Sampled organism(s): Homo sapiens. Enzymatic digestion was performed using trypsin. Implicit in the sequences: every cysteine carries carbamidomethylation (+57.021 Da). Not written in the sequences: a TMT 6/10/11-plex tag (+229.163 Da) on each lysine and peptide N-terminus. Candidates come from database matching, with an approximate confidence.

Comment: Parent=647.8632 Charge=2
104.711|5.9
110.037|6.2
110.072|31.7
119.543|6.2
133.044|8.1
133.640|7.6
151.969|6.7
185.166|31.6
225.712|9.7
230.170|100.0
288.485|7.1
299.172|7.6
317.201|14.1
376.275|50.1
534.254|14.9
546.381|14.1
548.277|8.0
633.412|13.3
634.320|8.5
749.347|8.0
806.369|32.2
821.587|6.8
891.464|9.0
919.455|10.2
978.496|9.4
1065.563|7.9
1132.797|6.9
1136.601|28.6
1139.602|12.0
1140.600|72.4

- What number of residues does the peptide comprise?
  Length: 8 residues.

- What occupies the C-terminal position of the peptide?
  The residue is lysine (K).

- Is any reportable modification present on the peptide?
  No.

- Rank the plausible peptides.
  SGCQSGIK (very high, 99%)

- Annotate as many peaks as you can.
  Imm-C(cam) at 133.044 | intact tag at 230.170 | b1 at 317.201 | y1 at 376.275 | b3 at 534.254 | y3 at 546.381 | y4 at 633.412 | b5 at 749.347 | b6 at 806.369 | b7 at 919.455